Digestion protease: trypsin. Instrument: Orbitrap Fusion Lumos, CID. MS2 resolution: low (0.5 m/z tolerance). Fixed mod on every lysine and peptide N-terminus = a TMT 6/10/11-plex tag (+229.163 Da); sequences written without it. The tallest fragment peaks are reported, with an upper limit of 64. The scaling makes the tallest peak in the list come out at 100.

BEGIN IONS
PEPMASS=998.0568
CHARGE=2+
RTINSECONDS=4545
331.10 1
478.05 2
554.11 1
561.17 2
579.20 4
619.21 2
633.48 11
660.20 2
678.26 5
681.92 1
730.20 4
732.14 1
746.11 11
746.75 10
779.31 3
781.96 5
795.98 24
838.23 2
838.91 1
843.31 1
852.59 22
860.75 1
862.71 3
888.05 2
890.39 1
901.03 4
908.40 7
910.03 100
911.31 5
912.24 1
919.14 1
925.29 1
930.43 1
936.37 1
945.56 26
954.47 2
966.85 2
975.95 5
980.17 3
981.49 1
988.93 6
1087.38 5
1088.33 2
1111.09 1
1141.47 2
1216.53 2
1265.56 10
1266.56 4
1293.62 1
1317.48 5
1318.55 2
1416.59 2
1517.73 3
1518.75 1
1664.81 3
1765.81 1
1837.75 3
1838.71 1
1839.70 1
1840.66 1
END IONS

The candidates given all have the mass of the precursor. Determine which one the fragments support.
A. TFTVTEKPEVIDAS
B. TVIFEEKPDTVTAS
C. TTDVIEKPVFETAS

Selected: A, TFTVTEKPEVIDAS.

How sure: 0.99
Matched peaks: 910.03 b12++, 945.56 b13++, 795.98 b10++, 852.59 b11++, 746.11 b9++, 633.48 b7++, 1265.56 b7, 908.40 b6, 988.93 prec-H2O++, 1087.38 y8, 1317.48 y10, 678.26 b4, 730.20 y7, 579.20 b3, 1266.56 b7 iso1, 779.31 b5, 1517.73 y12, 1664.81 y13, 1318.55 y10 iso1, 1416.59 y11, 1216.53 y9, 1088.33 y8 iso1, 660.20 b4-H2O, 478.05 b2, 561.17 b3-H2O, 331.10 b1, 1518.75 y12 iso1, 890.39 b6-H2O